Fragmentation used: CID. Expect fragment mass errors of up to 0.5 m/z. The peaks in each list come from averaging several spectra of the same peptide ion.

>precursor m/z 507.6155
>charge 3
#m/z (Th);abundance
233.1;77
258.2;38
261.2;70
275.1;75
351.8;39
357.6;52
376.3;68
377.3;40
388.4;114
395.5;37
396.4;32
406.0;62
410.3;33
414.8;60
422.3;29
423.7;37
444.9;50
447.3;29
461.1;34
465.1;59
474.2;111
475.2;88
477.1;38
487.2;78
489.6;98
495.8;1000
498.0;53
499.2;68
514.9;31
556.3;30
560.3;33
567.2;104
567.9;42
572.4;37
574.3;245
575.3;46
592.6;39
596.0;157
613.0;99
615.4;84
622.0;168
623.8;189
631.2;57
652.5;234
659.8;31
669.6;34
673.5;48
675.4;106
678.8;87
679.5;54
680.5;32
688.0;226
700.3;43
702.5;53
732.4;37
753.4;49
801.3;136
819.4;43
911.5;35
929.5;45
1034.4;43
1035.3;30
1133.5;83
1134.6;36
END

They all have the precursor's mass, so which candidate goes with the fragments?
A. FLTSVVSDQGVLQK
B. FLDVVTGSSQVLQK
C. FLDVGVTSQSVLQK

Option B. How many b and y ions does each candidate match? 7 for A, 19 for B and 15 for C.

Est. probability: 99%
Fragment assignments: a2 (233.1), b2 (261.2), y2 (275.1), b3 (376.3), y3 (388.4), b8++ (410.3), y8++ (423.7), y9++ (474.2), y4 (487.2), b5-H2O (556.3), b11++ (567.2), b5 (574.3), b5 M+1 (575.3), y5 (615.4), y12-H2O++ (622.0), b12++ (623.8), b6 (675.4), y6 (702.5), b7 (732.4), b8 (819.4), b10 (1034.4), b10 M+1 (1035.3), b11 (1133.5), b11 M+1 (1134.6)